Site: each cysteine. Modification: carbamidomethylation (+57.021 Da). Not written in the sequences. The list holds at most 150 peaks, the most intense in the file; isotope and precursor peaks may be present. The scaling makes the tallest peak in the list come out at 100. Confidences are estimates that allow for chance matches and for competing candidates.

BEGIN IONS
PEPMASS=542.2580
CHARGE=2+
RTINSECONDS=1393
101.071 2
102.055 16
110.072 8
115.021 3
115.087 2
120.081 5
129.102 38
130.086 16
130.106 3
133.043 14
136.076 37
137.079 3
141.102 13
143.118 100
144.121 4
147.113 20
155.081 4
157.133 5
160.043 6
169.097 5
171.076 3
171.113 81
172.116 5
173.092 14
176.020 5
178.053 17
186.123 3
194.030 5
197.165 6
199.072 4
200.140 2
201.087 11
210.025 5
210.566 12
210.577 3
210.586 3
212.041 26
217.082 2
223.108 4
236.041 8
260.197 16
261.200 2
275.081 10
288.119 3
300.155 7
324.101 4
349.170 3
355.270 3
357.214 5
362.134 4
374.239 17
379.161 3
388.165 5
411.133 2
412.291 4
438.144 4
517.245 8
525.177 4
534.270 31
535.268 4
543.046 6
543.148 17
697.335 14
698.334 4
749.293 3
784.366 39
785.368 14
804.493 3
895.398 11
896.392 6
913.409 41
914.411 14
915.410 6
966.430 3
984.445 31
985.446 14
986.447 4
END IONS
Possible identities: {"VAESYCNLK": "confident"}
Chemical formula: C46H74N12O16S
Error: -4.8 ppm
Matched intensity: 77%
Bond coverage: 8 of 8
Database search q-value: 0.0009
Peak labels:
ion	m/z
imm(E)	102.06
y1-H2O	129.10
y1-NH3	130.09
y1-H2O 13C	130.11
imm(C(cam))	133.04
imm(Y)	136.08
imm(Y) 13C	137.08
a2	143.12
a2 13C	144.12
y1	147.11
b2	171.11
b2 13C	172.12
AE-CO internal	173.09
ES-H2O internal	199.07
AE internal	201.09
ES internal	217.08
y2	260.20
y2 13C	261.20
CN internal	275.08
AES internal	288.12
b3	300.16
YC internal	324.10
y5 2+	349.17
y3-NH3	357.21
y3	374.24
CNL internal	388.17
SYC internal	411.13
YCN internal	438.14
y4-NH3	517.25
SYCN internal	525.18
y4	534.27
y5	697.34
y5 13C	698.33
y6	784.37
y6 13C	785.37
y7-H2O	895.40
y7	913.41
y7 13C	914.41
y7 13C2	915.41
y8-H2O	966.43
y8	984.45
y8 13C	985.45
y8 13C2	986.45

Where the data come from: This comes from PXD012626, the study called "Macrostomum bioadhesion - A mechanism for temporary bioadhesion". Species sampled: Macrostomum lignano. Sample conditions: strain: DV1; material: adhesive footprints. For digestion, trypsin was used. Fragmentation: HCD; instrument: Q Exactive.